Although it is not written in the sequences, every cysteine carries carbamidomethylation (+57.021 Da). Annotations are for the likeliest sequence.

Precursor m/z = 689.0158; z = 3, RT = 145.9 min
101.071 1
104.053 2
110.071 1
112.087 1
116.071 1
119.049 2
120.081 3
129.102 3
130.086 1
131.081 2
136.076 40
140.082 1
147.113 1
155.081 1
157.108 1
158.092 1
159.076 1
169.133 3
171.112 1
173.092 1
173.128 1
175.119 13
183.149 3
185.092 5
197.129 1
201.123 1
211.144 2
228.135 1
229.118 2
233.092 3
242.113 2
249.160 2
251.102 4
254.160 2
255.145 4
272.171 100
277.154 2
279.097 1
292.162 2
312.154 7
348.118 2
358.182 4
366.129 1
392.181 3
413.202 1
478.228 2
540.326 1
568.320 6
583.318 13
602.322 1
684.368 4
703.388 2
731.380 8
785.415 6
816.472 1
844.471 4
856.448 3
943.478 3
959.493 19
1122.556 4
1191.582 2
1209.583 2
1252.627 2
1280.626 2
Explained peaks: 175.119: y1 +R | 272.171: y2 +P | 583.318: y5 +PVD | 292.162: y5^2 | 684.368: y6 +T | 785.415: y7 +T | 856.448: y8 +A | 943.478: y9 +S | 358.182: b3 +SNR | 568.320: b5 +PI | 731.380: b6 +Y | 844.471: b7 +L | 959.493: b8 +D | 1122.556: b9 +Y | 1209.583: b10 +S | 1280.626: b11 +A | 157.108: y1-H2O | 158.092: y1-NH3 | 254.160: y2-H2O | 255.145: y2-NH3 | 1191.582: b10-H2O | 540.326: a5 | 703.388: a6 | 816.472: a7 | 1252.627: a11 | 131.081: int SA-CO | 155.081: int AT-H2O | 159.076: int SA | 169.133: int PV-CO | 173.092: int AT | 183.149: int PI-CO | 197.129: int PV | 201.123: int LD-CO | 211.144: int PI | 229.118: int LD | 233.092: int YS-H2O | 249.160: int IY-CO | 251.102: int YS | 277.154: int IY | 279.097: int DY | 312.154: int PVD | 348.118: int DYS-H2O | 366.129: int DYS | 392.181: int YLD | 413.202: int TPVD | 602.322: int PIYLD | 112.087: imm(R-NH3) | 136.076: imm(Y)
Rank 1: SNRPIYLDYSATTPVDPR, confident
PTMs: none; Molecular formula: C91H141N25O30; Mass error: -1.0 ppm; Intensity explained: 91%; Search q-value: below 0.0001; Protein's organism: Bordetella bronchiseptica; Measured neutral mass: 2064.026 Da

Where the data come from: The sample derives from Bordetella bronchiseptica. Sample details: material: cells; medium: Stainer-Scholte medium. Peptides were produced with trypsin as the protease. What were the spectra measured on? Q Exactive.